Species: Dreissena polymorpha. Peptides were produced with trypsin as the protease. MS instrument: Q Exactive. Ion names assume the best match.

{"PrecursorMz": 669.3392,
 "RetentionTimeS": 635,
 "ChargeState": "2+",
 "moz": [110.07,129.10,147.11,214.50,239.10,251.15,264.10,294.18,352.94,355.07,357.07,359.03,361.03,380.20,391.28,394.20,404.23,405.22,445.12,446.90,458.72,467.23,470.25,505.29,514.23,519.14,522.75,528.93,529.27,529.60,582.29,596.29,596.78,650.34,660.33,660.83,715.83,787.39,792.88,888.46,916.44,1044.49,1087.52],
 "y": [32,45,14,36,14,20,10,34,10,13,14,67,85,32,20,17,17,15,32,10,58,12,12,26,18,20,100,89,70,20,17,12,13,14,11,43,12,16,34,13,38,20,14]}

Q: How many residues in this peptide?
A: It contains 10 residues.

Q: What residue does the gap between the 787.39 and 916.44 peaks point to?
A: Difference 129.05, in line with glutamate (E) (residue mass 129.04).

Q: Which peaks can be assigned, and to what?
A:
147.11,y(1)
294.18,y(2)
1087.52,y(8)
251.15,b(2)
650.34,b(5)
787.39,b(6)
394.20,b(6)(2+)
916.44,b(7)
458.72,b(7)(2+)
1044.49,b(8)
522.75,b(8)(2+)
596.29,b(9)(2+)
129.10,y(1)-18
405.22,y(3)-17
514.23,b(8)-17(2+)
660.33,precursor-18(2+)
660.83,precursor-17(2+)
110.07,H immonium

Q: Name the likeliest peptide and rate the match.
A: HLRENHEQFK
Probability: 0.99

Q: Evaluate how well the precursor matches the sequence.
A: The expected m/z is 669.3391, making the error +0.2 ppm.

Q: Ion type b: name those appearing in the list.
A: b2, b5, b6, b7, b8 and b9.

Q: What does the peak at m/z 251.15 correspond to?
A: m/z 251.15, ion b(2), the first 2 residues (HL), charge 1+.

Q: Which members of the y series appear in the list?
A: y1, y2 and y8.